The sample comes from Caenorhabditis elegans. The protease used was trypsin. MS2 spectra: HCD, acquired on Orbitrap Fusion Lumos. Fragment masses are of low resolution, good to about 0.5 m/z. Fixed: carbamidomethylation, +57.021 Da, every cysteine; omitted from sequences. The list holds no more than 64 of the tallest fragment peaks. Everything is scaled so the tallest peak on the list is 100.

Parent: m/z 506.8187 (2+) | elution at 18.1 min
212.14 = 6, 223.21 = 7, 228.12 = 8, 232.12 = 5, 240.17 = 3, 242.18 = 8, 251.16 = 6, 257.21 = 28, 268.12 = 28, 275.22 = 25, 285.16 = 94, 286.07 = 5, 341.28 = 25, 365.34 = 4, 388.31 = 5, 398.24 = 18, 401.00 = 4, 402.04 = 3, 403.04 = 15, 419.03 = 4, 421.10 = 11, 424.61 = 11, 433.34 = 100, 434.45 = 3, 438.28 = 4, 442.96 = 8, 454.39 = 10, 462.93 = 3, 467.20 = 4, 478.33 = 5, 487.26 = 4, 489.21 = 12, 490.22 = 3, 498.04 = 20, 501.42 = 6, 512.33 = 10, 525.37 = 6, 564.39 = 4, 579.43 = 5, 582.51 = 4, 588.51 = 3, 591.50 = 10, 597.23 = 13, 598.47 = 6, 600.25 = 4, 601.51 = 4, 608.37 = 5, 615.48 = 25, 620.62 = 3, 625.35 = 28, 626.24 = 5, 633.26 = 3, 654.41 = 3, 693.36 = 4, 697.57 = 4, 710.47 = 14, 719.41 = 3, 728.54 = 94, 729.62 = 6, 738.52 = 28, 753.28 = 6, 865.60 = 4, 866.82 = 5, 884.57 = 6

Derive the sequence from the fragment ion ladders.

A precursor at m/z 506.8187 with charge 2+ means a neutral mass of 1011.623 Da.

y-ion series, C-terminus onward, starting at 19.018 (water plus a proton):
y2 275.22: +256.20 = maybe K/Q + K/Q
y3 388.31: +113.09 = L/I
y4 501.42: +113.11 = L/I
y5 615.48: +114.06 = N
y6 728.54: +113.06 = L/I
y7 865.60: +137.06 = H
Interval from the last y ion to the full peptide (MH+): 147.03 = F

b ladder, read from the N-terminal end, beginning with a proton (1.007):
b2 285.16: +284.15 = tentatively F + H, or H + M(+15.99), or K/Q + R, order unknown
b3 398.24: +113.08 = L/I
b4 512.33: +114.09 = N
b5 625.35: +113.02 = L/I
b6 738.52: +113.17 = L/I
Last b ion to whole peptide (MH+, less water): 256.10 = maybe K/Q + K/Q

So far the sequence reads FHLNLL(256.20 Da), with masses in place of the unread parts. Read L as L or I.

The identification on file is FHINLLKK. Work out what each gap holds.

KK accounts for the 256.20 gap (calc. 256.190).
Its calculated mass is 1011.623 Da, and the precursor gives 1011.623.

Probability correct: 0.99
Fragment matches: a(2) or y(2)-H2O at 257.21, b(2)-NH3 at 268.12, y(2) at 275.22, b(2) at 285.16, y(3) at 388.31, b(3) at 398.24, y(7)++ at 433.34, precursor-H2O++ at 498.04, y(4) at 501.42, b(4) at 512.33, b(5)-NH3 at 608.37, y(5) at 615.48, b(5) at 625.35, b(5) 13C at 626.24, a(6) or y(6)-H2O at 710.47, y(6) at 728.54, y(6) 13C at 729.62, b(6) at 738.52, y(7) at 865.60